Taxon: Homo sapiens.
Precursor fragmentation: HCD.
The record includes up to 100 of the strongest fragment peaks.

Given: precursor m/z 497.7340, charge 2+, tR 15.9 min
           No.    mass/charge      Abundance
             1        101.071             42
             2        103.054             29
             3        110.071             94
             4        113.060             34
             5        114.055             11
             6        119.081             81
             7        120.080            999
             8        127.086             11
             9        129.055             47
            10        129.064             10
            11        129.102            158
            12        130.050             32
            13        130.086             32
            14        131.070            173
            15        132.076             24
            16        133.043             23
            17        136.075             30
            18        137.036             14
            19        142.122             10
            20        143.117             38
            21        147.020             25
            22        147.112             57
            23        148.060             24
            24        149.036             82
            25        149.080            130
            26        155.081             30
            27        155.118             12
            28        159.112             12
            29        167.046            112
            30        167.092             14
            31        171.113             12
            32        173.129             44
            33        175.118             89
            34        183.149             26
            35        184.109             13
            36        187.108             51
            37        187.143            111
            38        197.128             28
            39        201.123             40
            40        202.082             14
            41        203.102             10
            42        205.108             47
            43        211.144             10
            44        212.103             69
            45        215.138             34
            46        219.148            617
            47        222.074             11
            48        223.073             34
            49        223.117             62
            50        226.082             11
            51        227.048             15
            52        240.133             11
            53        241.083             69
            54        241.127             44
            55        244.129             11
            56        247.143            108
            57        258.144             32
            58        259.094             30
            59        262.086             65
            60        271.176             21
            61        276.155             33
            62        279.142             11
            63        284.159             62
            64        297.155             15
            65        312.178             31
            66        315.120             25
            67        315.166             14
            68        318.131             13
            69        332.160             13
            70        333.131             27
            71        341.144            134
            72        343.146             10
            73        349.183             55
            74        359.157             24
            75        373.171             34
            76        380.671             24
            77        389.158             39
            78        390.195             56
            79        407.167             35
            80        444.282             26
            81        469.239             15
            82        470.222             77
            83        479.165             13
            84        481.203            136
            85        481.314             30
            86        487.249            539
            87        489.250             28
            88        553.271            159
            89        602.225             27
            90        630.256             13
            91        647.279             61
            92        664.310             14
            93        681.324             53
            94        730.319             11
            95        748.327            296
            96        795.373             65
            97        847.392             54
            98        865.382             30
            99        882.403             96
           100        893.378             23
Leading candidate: FVTC(cam)PNEK [confident]
Mods: carbamidomethylation on C4 | Theoretical neutral mass: 993.4590 Da | Error: -5.5 ppm | Cleavages seen: 7 of 7 | From protein: Protein CutA (CUTA, O60888) | Location: 72-79 | Species: Homo sapiens | Neutral mass: 993.453 Da | Stretches of unproven order: none
What each peak is: 147.11 is y1 +K, 276.16 is y2 +E, 390.20 is y3 +N, 487.25 is y4 +P, 244.13 is y4(2+), 647.28 is y5 +C(cam), 748.33 is y6 +T, 847.39 is y7 +V, 247.14 is b2 +FV, 129.10 is y1-18, 130.09 is y1-17, 258.14 is y2-18, 373.17 is y3-17, 469.24 is y4-18, 470.22 is y4-17, 630.26 is y5-17, 730.32 is y6-18, 219.15 is a2, 173.13 is internal VT-28, 184.11 is internal PN-28, 201.12 is internal VT, 212.10 is internal PN, 262.09 is internal TC(cam), 341.14 is internal PNE, 120.08 is imm F, 133.04 is imm C(cam)